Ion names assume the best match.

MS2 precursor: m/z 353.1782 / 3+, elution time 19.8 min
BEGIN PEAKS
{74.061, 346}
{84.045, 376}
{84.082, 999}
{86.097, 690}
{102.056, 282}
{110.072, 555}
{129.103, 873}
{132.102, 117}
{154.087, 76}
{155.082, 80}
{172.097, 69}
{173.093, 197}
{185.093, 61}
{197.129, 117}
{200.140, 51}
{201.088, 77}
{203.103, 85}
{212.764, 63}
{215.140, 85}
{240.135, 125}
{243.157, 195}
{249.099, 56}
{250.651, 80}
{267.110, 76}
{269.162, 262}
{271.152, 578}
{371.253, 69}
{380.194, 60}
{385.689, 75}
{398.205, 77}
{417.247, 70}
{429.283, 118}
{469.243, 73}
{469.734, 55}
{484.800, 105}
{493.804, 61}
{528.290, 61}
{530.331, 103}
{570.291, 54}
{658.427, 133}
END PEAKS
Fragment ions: 132.102 -> y(1), 269.162 -> y(2), 398.205 -> y(3), 469.243 -> y(4), 570.291 -> y(5), 380.194 -> y(3)-18, 469.734 -> y(8)-18(2+), 74.061 -> a(1), 203.103 -> a(2), 84.045 -> E-18 immonium, 84.082 -> K-17 immonium, 86.097 -> L/I immonium, 102.056 -> E immonium, 110.072 -> H immonium
Peptide call: TEKETAEHL
Certainty: firm
Modifications: none
Elemental formula: C44H72N12O18
Intensity explained: 52%
Cleavages seen: 5 of 8
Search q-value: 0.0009
Order not shown by the fragments: T1-E4

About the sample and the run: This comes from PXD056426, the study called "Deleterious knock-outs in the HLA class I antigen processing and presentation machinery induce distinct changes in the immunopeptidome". The sample under study is from Homo sapiens. Conditions of this sample: strain: HAP1; material: cultured cells; extract: HLA class I immunopeptides (W6/32 immunoprecipitation). Measurement was carried out with no protease digestion. Which instrument and fragmentation? Q Exactive HF and HCD.